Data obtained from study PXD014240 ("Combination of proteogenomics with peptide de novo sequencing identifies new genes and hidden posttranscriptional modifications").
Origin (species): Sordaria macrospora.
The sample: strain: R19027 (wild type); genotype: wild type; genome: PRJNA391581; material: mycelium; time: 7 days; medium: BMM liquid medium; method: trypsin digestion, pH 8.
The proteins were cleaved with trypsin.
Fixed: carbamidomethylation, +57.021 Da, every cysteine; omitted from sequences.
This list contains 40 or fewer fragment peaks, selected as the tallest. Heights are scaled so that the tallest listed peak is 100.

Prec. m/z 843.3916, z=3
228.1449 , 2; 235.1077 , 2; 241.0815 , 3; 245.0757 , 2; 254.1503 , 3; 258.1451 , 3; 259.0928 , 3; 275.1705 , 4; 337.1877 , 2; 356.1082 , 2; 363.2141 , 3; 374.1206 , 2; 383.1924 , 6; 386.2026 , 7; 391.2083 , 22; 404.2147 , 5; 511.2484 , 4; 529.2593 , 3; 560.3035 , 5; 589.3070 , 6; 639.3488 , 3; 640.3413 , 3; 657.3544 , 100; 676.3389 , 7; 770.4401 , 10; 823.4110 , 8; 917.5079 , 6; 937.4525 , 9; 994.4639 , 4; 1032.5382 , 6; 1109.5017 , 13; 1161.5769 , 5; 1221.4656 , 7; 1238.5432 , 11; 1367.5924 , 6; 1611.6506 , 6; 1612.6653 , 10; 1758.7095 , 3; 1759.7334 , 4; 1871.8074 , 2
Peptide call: RAYPTSFNGDEEEDFIPGVEQK (0.99)
Theoretical neutral mass: 2527.1503 Da | Precursor error: +1.1 ppm | Cleavages seen: 17 of 21 | Source protein: Glycogen [starch] synthase (SMACR_06646, A0A8S8ZZL8) | Residues: 605-626 | Order taken from the database: R1-A2, P4-T5, G18-V19, Q21-K22
Peak assignments: 275.17: y2 | 404.21: y3 | 560.30: y5 | 657.35: y6 | 770.44: y7 | 917.51: y8 | 1032.54: y9 | 1161.58: y10 | 228.14: b2 | 391.21: b3 | 589.31: b5 | 676.34: b6 | 823.41: b7 | 937.45: b8 | 994.46: b9 | 1109.50: b10 | 1238.54: b11 | 1367.59: b12 | 1611.65: b14 | 1758.71: b15 | 1871.81: b16 | 258.15: y2-NH3 | 386.20: y3-H2O | 639.35: y6-H2O | 363.21: a3 | 235.11: internal-AY | 241.08: internal-EE-H2O | 245.08: internal-DE | 254.15: internal-PGV | 259.09: internal-EE | 356.11: internal-DEE-H2O | 374.12: internal-DEE | 383.19: internal-PGVE | 511.25: internal-PGVEQ | 1612.67: b14 isotope